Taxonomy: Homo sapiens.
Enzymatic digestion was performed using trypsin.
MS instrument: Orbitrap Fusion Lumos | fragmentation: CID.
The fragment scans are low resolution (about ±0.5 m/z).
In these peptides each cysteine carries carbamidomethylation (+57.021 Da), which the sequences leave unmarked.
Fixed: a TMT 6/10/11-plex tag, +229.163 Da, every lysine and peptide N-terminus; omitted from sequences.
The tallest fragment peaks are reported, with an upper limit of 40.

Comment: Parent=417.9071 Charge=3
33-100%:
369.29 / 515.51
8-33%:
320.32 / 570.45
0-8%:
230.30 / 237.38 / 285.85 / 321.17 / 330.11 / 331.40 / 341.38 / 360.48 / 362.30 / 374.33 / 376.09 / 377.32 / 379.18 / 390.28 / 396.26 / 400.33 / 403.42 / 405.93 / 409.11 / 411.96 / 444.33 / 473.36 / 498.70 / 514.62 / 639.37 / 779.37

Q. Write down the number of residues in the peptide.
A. Number of residues: 7.

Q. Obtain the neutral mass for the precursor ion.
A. 1250.699 Da, i.e. (m/z − 1.00728) × 3.

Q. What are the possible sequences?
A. TLAPS(+79.97)PK
Reliability: 99%

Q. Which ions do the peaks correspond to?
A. y2 2+ 237.38 | y4-H3PO4 2+ 320.32 | y4 2+ 369.29 | b2 444.33 | y2 473.36 | b3 515.51

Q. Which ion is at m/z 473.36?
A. Ion: y2. m/z: 473.36. Corresponds to the last 2 residues (PK), charge 1+.

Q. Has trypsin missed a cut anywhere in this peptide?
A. No missed cleavages.

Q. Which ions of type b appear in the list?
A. b2 and b3.